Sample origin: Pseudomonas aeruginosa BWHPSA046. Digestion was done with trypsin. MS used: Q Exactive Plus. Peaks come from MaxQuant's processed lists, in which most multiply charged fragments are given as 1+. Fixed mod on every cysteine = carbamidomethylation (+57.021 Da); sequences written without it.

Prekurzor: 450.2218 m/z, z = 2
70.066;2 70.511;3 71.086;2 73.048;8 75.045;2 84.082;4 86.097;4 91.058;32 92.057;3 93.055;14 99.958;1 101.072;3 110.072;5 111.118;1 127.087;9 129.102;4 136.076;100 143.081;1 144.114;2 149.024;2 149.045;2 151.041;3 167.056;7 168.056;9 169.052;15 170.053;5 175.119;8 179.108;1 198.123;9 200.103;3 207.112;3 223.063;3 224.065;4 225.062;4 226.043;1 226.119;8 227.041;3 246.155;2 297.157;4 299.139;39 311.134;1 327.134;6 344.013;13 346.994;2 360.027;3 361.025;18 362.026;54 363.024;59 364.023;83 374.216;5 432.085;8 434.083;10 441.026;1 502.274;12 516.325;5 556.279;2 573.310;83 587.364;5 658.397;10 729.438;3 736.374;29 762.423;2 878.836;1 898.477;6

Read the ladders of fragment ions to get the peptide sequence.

The uncharged mass of the precursor at m/z 450.2218 (2+) is 898.429 Da.

From a start of water plus a proton (19.018), the y ions read from the C-terminal end:
y1 175.119: +156.101 = R
y2 246.155: +71.036 = A
y3 374.216: +128.061 = Q
y4 502.274: +128.058 = Q
y5 573.310: +71.036 = A
y6 736.374: +163.064 = Y
Spacing between the final y ion and MH+: 163.06 = Y

This spectrum was matched to YYAQQAR, which has a computed mass of 898.430 Da.

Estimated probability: 0.99
Identified fragments: 101.07 imm. Q | 136.08 imm. Y | 175.12 y1 | 246.16 y2 | 299.14 a2 | 327.13 b2 | 374.22 y3 | 502.27 y4 | 556.28 y5-17 | 573.31 y5 | 736.37 y6